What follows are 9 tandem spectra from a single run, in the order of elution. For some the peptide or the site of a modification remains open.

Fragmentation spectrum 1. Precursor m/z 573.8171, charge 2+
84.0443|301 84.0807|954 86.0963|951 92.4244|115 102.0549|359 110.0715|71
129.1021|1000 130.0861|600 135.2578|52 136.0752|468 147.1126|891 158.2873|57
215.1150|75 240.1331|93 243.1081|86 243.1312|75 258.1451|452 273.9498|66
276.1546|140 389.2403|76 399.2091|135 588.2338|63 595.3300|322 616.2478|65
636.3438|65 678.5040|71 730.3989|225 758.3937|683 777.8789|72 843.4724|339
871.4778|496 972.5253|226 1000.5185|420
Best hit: [Carbamidomethyl]-NARPVYLEK (60%); another sequence or form (40%)
Peak labels: y1+ = 147.1126; y2+ = 276.1546; y3+ = 389.2403; b2+ = 243.1081; b3+ = 399.2091; b5+ = 595.3300; b6+ = 758.3937; b7+ = 871.4778; b8+ = 1000.5185; y1-H2O+ = 129.1021; y1-NH3+ = 130.0861; y2-H2O+ = 258.1451; a2+ = 215.1150; a6+ = 730.3989; a8+ = 972.5253; int. LE = 243.1312; E-H2O immonium = 84.0443; K-NH3 immonium = 84.0807; L/I immonium = 86.0963; E immonium = 102.0549; Y immonium = 136.0752

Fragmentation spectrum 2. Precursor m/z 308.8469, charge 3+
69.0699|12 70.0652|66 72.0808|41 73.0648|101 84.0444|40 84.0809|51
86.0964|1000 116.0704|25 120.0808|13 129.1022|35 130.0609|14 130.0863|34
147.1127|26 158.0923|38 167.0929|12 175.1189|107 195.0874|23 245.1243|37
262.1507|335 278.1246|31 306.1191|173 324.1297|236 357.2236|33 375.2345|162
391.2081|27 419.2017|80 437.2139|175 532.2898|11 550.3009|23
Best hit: EH[Carbamidomethyl]ILLSR (40%); [Carbamidomethyl]-EHILLSR (30%); E[Carbamidomethyl]HILLSR (5%); another sequence or form (25%)
The fragments leave the site open.
Peak labels for the leading candidate: y1+ = 175.1189; y2+ = 262.1507; y3+ = 375.2345; b2+ = 324.1297; b3+ = 437.2139; b4+ = 550.3009; y1-NH3+ = 158.0923; y2-NH3+ = 245.1243; y3-H2O+ = 357.2236; b2-H2O+ = 306.1191; b3-H2O+ = 419.2017; b4-H2O+ = 532.2898; E-H2O immonium = 84.0444; L/I immonium = 86.0964

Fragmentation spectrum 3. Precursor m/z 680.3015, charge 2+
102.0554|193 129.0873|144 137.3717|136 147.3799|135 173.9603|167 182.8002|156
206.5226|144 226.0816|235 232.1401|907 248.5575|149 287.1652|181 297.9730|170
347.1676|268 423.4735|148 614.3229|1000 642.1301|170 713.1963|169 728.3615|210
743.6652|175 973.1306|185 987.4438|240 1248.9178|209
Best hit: ENEC[Carbamidomethyl]VNPGIN[Deamidated]GR (90%)
PTMs: carbamidomethylation on C4 and deamidation on N10; Calculated monoisotopic mass: 1358.5885 Da; Error: -0.0 ppm; Share of listed intensity explained: 51%
Peak labels: y2+ = 232.1401; y3+ = 347.1676; y6+ = 614.3229; y7+ = 728.3615; b2-H2O+ = 226.0816; a1+ = 102.0554

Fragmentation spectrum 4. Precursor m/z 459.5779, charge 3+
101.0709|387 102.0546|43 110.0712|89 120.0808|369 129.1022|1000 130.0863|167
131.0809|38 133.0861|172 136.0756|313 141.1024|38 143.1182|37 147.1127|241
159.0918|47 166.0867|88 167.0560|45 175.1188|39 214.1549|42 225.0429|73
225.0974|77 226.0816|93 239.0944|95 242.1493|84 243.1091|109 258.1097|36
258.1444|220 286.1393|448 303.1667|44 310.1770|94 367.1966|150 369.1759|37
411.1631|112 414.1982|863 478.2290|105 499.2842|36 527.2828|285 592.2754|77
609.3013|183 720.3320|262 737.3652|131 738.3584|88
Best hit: [Carbamidomethyl]-VEQILQNQGYK (70%); another sequence or form (30%)
Peak labels: y1+ = 147.1127; y2+ = 310.1770; y3+ = 367.1966; y5+ = 609.3013; y6+ = 737.3652; y6++ = 369.1759; b2+ = 286.1393; b3+ = 414.1982; b4+ = 527.2828; y1-NH3+ = 130.0863; y4-NH3+ = 478.2290; y5-NH3+ = 592.2754; y6-NH3+ = 720.3320; a1+ = 129.1022; a2+ = 258.1444; a4+ = 499.2842; int. QI-CO = 214.1549; int. QI = 242.1493; int. QN = 243.1091; int. EQ = 258.1097; Q immonium = 101.0709; E immonium = 102.0546; Y immonium = 136.0756

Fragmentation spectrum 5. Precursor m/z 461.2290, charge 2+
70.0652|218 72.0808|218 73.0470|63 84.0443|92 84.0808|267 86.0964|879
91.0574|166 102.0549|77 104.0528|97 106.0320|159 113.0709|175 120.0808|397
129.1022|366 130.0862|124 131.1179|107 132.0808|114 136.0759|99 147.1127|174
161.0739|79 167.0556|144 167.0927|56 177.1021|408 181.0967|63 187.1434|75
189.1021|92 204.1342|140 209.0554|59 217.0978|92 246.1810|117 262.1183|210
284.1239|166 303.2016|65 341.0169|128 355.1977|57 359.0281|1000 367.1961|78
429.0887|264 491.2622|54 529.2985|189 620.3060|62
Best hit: [Carbamidomethyl]-FGMPADVK (70%); another sequence or form (30%)
Peak labels: y1+ = 147.1127; y2+ = 246.1810; y5+ = 529.2985; b2+ = 262.1183; y1-H2O+ = 129.1022; y1-NH3+ = 130.0862; a1+ = 177.1021; int. PAD = 284.1239; P immonium = 70.0652; V immonium = 72.0808; K-NH3 immonium = 84.0808; M immonium = 104.0528; F immonium = 120.0808

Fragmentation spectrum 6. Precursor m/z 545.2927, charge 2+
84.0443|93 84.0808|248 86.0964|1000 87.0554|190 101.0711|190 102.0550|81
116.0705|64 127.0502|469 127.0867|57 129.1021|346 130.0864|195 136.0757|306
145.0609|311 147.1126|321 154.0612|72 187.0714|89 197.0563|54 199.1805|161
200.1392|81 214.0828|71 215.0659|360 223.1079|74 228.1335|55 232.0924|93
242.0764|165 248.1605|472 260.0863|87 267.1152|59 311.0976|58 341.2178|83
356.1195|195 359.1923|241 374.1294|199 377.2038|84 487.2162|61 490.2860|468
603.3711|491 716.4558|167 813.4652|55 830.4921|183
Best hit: [Carbamidomethyl]-DSNIILETK (70%); D[Carbamidomethyl]SNIILETK (5%); another sequence or form (25%)
The fragments leave the site open.
Peak labels for the leading candidate: y1+ = 147.1126; y2+ = 248.1605; y3+ = 377.2038; y4+ = 490.2860; y5+ = 603.3711; y6+ = 716.4558; y7+ = 830.4921; b2+ = 260.0863; b3+ = 374.1294; b4+ = 487.2162; y1-H2O+ = 129.1021; y1-NH3+ = 130.0864; y3-H2O+ = 359.1923; y7-NH3+ = 813.4652; b2-H2O+ = 242.0764; b3-H2O+ = 356.1195; a1+ = 145.0609; a2+ = 232.0924; int. NI-CO = 200.1392; int. NI = 228.1335; int. NII = 341.2178; E-H2O immonium = 84.0443; K-NH3 immonium = 84.0808; L/I immonium = 86.0964; N immonium = 87.0554; E immonium = 102.0550

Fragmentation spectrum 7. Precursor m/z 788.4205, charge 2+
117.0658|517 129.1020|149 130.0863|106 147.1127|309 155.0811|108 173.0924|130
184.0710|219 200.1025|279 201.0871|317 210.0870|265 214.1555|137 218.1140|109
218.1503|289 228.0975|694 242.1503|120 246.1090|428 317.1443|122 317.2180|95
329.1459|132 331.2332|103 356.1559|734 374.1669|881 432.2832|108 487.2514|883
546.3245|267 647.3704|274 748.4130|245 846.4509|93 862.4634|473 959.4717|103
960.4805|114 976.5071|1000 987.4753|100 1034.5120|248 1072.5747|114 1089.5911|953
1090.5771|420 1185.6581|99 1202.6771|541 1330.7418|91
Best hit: [Carbamidomethyl]-STQLLNNTTNTLAK (75%); another sequence or form (25%)
Peak labels: y1+ = 147.1127; y2+ = 218.1503; y3+ = 331.2332; y4+ = 432.2832; y5+ = 546.3245; y6+ = 647.3704; y7+ = 748.4130; y8+ = 862.4634; y9+ = 976.5071; y10+ = 1089.5911; y11+ = 1202.6771; y12+ = 1330.7418; b2+ = 246.1090; b3+ = 374.1669; b4+ = 487.2514; y1-H2O+ = 129.1020; y1-NH3+ = 130.0863; y9-NH3+ = 959.4717; y11-NH3+ = 1185.6581; b2-H2O+ = 228.0975; b3-H2O+ = 356.1559; a1+ = 117.0658; a2+ = 218.1140; int. QL-CO = 214.1555; int. QL = 242.1503; int. NTT = 317.1443; y9-NH3+ 13C = 960.4805

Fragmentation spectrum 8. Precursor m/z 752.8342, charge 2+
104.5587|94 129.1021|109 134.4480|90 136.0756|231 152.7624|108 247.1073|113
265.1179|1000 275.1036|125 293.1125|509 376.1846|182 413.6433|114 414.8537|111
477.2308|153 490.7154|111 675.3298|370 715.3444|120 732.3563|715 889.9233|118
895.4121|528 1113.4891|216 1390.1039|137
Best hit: EYVSMYGPTTGD[Carbamidomethyl]K (70%); another sequence or form (30%)
Peak labels: y3+ = 376.1846; y4+ = 477.2308; y6+ = 675.3298; y7+ = 732.3563; y8+ = 895.4121; y10+ = 1113.4891; b2+ = 293.1125; y1-H2O+ = 129.1021; b2-H2O+ = 275.1036; a2+ = 265.1179; Y immonium = 136.0756

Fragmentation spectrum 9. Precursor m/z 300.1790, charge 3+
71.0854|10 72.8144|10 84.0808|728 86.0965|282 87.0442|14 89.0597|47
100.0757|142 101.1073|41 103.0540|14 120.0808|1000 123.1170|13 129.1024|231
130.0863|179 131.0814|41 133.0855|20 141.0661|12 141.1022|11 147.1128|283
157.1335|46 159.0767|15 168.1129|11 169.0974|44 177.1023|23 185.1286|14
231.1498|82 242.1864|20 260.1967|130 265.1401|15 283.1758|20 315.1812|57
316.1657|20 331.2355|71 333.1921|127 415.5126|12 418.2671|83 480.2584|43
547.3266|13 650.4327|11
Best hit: KGFFSALK via the M+1 peak (99%)
PTMs: none; Calculated monoisotopic mass: 896.5120 Da; Share of listed intensity explained: 89%
Peak labels: y1+ = 147.1128; y2+ = 260.1967; y3+ = 331.2355; y4+ = 418.2671; y5++ = 283.1758; b3+ = 333.1921; b4+ = 480.2584; y1-H2O+ = 129.1024; y1-NH3+ = 130.0863; y2-H2O+ = 242.1864; y5-H2O+ = 547.3266; b2-H2O+ = 168.1129; b2-NH3+ = 169.0974; b3-H2O+ = 315.1812; b3-NH3+ = 316.1657; a1+ = 101.1073; int. SA-CO = 131.0814; int. SA-H2O = 141.0661; int. AL-CO = 157.1335; int. SA = 159.0767; int. AL = 185.1286; K-NH3 immonium = 84.0808; L/I immonium = 86.0965; F immonium = 120.0808

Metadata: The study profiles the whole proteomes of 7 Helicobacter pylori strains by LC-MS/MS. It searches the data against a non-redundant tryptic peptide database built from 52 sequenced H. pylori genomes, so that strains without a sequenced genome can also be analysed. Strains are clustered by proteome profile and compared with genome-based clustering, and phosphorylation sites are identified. Conditions of this sample: organism: Helicobacter pylori. enzyme=trypsin.